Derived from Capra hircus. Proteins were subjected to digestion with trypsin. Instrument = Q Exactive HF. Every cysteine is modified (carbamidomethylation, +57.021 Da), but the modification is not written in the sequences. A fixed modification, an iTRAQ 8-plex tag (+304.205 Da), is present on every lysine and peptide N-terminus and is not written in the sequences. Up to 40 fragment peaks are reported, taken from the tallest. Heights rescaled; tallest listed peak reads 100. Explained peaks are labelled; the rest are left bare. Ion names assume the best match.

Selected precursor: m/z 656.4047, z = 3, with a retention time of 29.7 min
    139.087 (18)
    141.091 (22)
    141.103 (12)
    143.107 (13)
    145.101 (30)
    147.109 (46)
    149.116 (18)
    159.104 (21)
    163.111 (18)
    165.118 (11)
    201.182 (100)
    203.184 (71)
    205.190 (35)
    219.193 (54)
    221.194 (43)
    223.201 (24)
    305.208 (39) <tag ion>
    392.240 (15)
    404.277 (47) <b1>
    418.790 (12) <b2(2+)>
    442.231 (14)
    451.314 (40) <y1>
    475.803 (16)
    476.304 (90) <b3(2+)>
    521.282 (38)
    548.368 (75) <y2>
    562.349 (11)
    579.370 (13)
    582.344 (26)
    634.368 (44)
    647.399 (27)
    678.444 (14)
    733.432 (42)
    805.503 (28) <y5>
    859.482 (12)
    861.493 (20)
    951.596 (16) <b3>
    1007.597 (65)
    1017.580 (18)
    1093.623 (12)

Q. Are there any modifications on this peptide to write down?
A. No modification to report.

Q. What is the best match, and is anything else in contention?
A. VKDPNSGLPK
Confidence: 99%

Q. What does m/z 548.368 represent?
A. The ion y2 accounts for m/z 548.368: the last 2 residues (PK), charge 1+.